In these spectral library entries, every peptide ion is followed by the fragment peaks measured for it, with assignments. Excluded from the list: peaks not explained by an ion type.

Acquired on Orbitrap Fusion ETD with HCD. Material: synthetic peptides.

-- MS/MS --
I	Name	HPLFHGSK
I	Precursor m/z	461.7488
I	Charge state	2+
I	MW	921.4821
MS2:
110.071 | 100 (immonium H)
120.081 | 24 (immonium F)
129.102 | 38 (y1-H2O+)
130.086 | 12 (y1-NH3+)
147.113 | 18 (y1+)
183.148 | 7 (internal PL-CO)
211.144 | 4 (internal PL)
234.144 | 6 (y2+)
235.119 | 18 (b2+)
291.166 | 9 (y3+)
330.190 | 8 (b3-H2O+)
345.182 | 4 (b6++)
384.213 | 6 (y7-H2O++)
393.219 | 25 (y7++)
428.225 | 9 (y4+)
452.744 | 37 (parent-H2O++)
495.272 | 6 (b4+)
575.296 | 11 (y5+)
639.320 | 4 (internal PLFHGS)
688.374 | 12 (y6+)
758.371 | 4 (b7-H2O+)
767.416 | 6 (y7-H2O+)
776.381 | 4 (b7+)
785.430 | 49 (y7+)
Estimated confidence: very strong

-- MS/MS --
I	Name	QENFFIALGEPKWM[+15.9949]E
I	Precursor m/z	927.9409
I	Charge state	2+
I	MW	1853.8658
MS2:
101.070 | 4 (a1+)
120.081 | 9 (immonium F)
226.155 | 39 (internal PK)
230.114 | 7 (a2+)
234.122 | 5 (internal NF-CO)
240.097 | 4 (b2-H2O+)
241.081 | 7 (b2-NH3+)
258.108 | 16 (b2+)
262.118 | 5 (internal NF)
295.096 | 6 (y2+)
334.121 | 5 (internal WM[+15.9949])
354.140 | 6 (b3-H2O+)
355.124 | 30 (b3-NH3+)
372.150 | 15 (b3+)
391.161 | 4 (internal ENF)
409.186 | 9 (internal NFF)
412.233 | 12 (internal PKW)
481.173 | 14 (y3+)
491.221 | 5 (a4+)
501.205 | 11 (b4-H2O+)
502.193 | 38 (b4-NH3+)
519.216 | 11 (b4+)
559.271 | 8 (internal PKWM[+15.9949])
609.267 | 4 (y4+)
638.293 | 4 (a5+)
642.322 | 23 (y5-CH4SO+)
648.275 | 9 (b5-H2O+)
649.262 | 20 (b5-NH3+)
666.289 | 10 (b5+)
688.309 | 4 (y5-H2O+)
706.321 | 100 (y5+)
761.357 | 5 (b6-H2O+)
762.343 | 13 (b6-NH3+)
779.372 | 5 (b6+)
817.357 | 4 (y6-H2O+)
828.383 | 9 (y7-CH4SO+)
832.402 | 7 (b7-H2O+)
833.380 | 9 (b7-NH3+)
835.369 | 5 (y6+)
850.416 | 5 (b7+)
892.384 | 36 (y7+)
918.931 | 8 (parent-H2O++)
941.480 | 6 (y8-CH4SO+)
1005.469 | 21 (y8+)
1012.508 | 13 (y9-CH4SO+)
1076.505 | 40 (y9+)
1131.540 | 5 (b10-H2O+)
1189.588 | 16 (y10+)
1272.672 | 6 (y11-CH4SO+)
Estimated confidence: very strong

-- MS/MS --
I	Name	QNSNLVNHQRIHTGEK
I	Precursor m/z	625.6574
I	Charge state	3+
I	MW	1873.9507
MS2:
101.070 | 4 (a1+)
110.071 | 2 (immonium H)
129.102 | 5 (y1-H2O+)
130.086 | 2 (y1-NH3+)
147.112 | 4 (y1+)
202.082 | 2 (internal NS)
225.097 | 2 (b2-H2O+)
226.082 | 7 (b2-NH3+)
243.108 | 3 (b2+)
313.113 | 3 (b3-NH3+)
333.176 | 4 (y3+)
427.156 | 6 (b4-NH3+)
434.222 | 6 (y4+)
484.766 | 3 (y8++)
540.240 | 8 (b5-NH3+)
544.961 | 3 (y14+++)
553.296 | 5 (y9++)
587.297 | 2 (b10-H2O++)
587.793 | 2 (b10-NH3++)
601.804 | 4 (y10-NH3++)
610.318 | 19 (y10++)
619.653 | 100 (parent-H2O+++)
651.341 | 7 (y11-NH3++)
659.853 | 27 (y11++)
707.389 | 3 (y12-H2O++)
707.873 | 2 (y12-NH3++)
712.370 | 3 (b12-H2O++)
712.856 | 1 (b12-NH3++)
716.394 | 17 (y12++)
721.378 | 1 (b12++)
764.903 | 4 (y13-NH3++)
773.416 | 11 (y13++)
807.926 | 4 (y14-H2O++)
808.419 | 5 (y14-NH3++)
816.931 | 29 (y14++)
855.930 | 4 (b15-H2O++)
856.415 | 10 (b15-NH3++)
864.932 | 5 (b15++)
865.435 | 8 (y15-NH3++)
873.957 | 10 (y15++)
968.523 | 2 (y8+)
Estimated confidence: very strong

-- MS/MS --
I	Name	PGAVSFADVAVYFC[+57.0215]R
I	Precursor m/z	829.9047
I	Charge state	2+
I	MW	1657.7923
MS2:
120.080 | 36 (immonium F)
136.076 | 14 (immonium Y)
155.081 | 26 (b2+)
175.118 | 29 (y1+)
226.118 | 97 (b3+)
228.134 | 14 (internal GAV)
297.190 | 60 (a4+)
325.185 | 35 (b4+)
412.216 | 13 (b5+)
645.278 | 35 (y4+)
744.358 | 12 (y5+)
745.354 | 14 (b8+)
815.388 | 39 (y6+)
820.904 | 13 (parent-H2O++)
914.455 | 33 (y7+)
1029.478 | 40 (y8+)
1100.511 | 65 (y9+)
1247.587 | 37 (y10+)
1334.627 | 100 (y11+)
1335.611 | 39 (y11+ 13C)
1433.693 | 13 (y12+)
Estimated confidence: very strong